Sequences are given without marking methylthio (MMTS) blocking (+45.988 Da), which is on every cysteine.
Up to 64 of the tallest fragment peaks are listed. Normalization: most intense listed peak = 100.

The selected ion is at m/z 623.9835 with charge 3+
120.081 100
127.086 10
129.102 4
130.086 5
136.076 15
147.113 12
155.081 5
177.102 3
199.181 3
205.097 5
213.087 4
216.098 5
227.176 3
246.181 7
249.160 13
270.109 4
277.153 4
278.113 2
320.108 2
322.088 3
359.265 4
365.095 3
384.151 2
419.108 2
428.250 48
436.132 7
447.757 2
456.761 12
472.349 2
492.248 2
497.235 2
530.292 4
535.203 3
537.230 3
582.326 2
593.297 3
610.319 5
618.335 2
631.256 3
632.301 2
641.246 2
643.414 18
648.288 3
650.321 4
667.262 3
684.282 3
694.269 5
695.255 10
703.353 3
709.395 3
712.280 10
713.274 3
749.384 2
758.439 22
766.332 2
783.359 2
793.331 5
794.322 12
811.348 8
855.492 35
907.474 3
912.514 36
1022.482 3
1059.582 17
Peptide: LYNTCAVFGPDGNLLVK (0.99)
Theoretical neutral mass: 1868.9165 Da; Intensity explained: 90%; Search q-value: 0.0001; Taxon: Rattus norvegicus; Observed mass: 1868.929 Da
Ions assigned:
| m/z | ion |
|---|---|
| 120.081 | imm(F) |
| 428.250 | y8 2+ |
| 912.514 | y9 |
| 855.492 | y8 |
| 758.439 | y7 |
| 643.414 | y6 |
| 1059.582 | y10 |
| 136.076 | imm(Y) |
| 249.160 | a2 |
| 147.113 | y1 |
| 794.322 | b7-NH3 |
| 456.761 | y9 2+ |
| 695.255 | b6-NH3 |
| 712.280 | b6 |
| 127.086 | int. GP-CO |
| 811.348 | b7 |
| 436.132 | int. NTCA |
| 246.181 | y2 |
| 216.098 | int. NT |
| 130.086 | y1-NH3 |
| 610.319 | int. PDGNLL |
| 694.269 | b6-H2O |
| 793.331 | b7-H2O |
| 155.081 | int. GP |
| 205.097 | int. FG |
| 129.102 | y1-H2O |
| 277.153 | b2 |
| 213.087 | int. PD |
| 530.292 | y10 2+ |
| 270.109 | int. GPD |
| 359.265 | y3 |
| 199.181 | int. LL-CO |
| 322.088 | int. TCA |
| 684.282 | a6 |
| 365.095 | int. NTC |
| 177.102 | int. FG-CO |
| 227.176 | int. LL |
| 472.349 | y4 |
| 497.235 | int. PDGNL |
| 447.757 | y9-H2O 2+ |
| 641.246 | b5 |
| 320.108 | int. CAV |
| 384.151 | int. PDGN |
| 278.113 | int. YN |
| 492.248 | b4 |

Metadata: Sample: Rattus norvegicus. Sample details: strain: BXH6 recombinant inbred; material: liver; genotype: Tuft1 nonsense mutant. The proteins were cleaved with trypsin. Mass spectrometer: Orbitrap Exploris 480. Fragmentation method: HCD.